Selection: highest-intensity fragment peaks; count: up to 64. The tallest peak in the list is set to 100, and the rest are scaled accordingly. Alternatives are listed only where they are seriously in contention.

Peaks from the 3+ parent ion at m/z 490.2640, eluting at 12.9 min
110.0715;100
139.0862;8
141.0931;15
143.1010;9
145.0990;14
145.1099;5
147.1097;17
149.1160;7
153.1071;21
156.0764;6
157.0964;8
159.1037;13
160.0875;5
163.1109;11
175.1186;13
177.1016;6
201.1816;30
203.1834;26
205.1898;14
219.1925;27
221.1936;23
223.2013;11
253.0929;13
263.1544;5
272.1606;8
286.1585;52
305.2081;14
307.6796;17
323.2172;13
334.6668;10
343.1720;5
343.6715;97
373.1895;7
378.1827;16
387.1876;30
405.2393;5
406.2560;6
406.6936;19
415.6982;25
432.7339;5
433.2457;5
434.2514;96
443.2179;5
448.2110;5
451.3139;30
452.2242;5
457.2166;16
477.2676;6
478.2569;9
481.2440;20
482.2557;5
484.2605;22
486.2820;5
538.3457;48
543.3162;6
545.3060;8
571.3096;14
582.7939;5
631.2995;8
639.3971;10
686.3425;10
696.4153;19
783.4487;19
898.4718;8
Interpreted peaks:
* 451.3139 = y1
* 538.3457 = y2
* 639.3971 = y3
* 696.4153 = y4
* 783.4487 = y5
* 898.4718 = y6
* 434.2514 = b1
* 571.3096 = b2
* 286.1585 = b2(2+)
* 686.3425 = b3
* 343.6715 = b3(2+)
* 387.1876 = b4(2+)
* 415.6982 = b5(2+)
* 334.6668 = b3-H2O(2+)
* 378.1827 = b4-H2O(2+)
* 406.6936 = b5-H2O(2+)
* 457.2166 = b6-H2O(2+)
* 406.2560 = a1
* 543.3162 = a2
* 484.2605 = parent-H2O(3+)
* 253.0929 = internal HD
* 110.0715 = Imm-H
* 305.2081 = intact tag
Interpretation: (+304.21)-EHDSGTSK(+304.21)
Estimated probability: 99%
Elemental formula: C47[13C]14H101N17[15N]2O22; Monoisotopic mass: 1467.7779 Da; Explained intensity: 61%; Bond coverage: 7 of 7; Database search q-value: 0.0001; Source protein: Peptidase M28 domain-containing protein (C7M84_012066, A0A423SZU1); Residues whose order the peaks leave open: none

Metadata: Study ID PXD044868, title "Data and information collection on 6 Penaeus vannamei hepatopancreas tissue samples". organism=Penaeus vannamei. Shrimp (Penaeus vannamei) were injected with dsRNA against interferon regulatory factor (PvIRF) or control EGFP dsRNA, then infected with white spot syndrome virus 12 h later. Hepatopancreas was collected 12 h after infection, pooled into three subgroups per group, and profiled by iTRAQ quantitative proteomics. Conditions of this sample: material: hepatopancreas; treatment: white spot syndrome virus infection; time: 12 h post infection. The digest was prepared with trypsin. The instrument in this experiment was Q Exactive HF.